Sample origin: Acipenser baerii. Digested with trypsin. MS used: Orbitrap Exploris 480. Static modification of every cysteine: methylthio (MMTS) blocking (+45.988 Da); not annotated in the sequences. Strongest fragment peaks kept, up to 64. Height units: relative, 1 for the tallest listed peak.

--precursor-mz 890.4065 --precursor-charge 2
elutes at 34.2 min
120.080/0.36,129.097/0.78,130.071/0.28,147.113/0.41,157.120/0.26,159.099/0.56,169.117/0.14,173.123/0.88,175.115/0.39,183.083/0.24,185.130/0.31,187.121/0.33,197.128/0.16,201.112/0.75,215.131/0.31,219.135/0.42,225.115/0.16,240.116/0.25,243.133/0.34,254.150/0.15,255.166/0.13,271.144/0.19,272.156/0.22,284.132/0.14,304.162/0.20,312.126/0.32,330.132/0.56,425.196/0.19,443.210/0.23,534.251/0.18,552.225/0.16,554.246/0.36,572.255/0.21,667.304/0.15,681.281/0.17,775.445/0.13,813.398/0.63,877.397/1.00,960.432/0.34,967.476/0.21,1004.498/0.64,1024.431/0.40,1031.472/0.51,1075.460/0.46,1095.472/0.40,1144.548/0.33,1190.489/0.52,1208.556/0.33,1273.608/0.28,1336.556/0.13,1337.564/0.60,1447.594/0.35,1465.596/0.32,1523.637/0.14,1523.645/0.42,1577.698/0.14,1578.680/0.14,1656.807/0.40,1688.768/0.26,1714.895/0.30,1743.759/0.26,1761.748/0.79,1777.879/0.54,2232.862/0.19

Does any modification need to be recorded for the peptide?
Yes. Mods: oxidation on M8 and oxidation on M12.

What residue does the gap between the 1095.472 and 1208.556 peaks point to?
The interval measures 113.084 and matches leucine or isoleucine (L/I), residue mass 113.084.

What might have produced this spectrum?
1) EAELELAM[Oxidation]PVEM[Oxidation]EEK: secure

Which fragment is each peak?
y1 147.113
b3 330.132
b4-H2O 425.196
b4 443.210
y4 552.225
b5-H2O 554.246
b5 572.255
y5 681.281
y7-CH4SO 813.398
y7 877.397
y8-CH4SO 960.432
y8 1024.431
y9-CH4SO 1031.472
y9 1095.472
y10-CH4SO 1144.548
y10 1208.556

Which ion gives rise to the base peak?
m/z: 877.397 | Ion: y7 | Description: the last 7 residues (PVEMEEK), charge 1+

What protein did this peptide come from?
Sodium/potassium-transporting ATPase subunit beta-2 (EOD39_20877, A0A444UU74, Acipenser ruthenus), residues 277 to 291.

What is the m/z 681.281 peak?
m/z 681.281 is y5: the last 5 residues (EMEEK), charge 1+.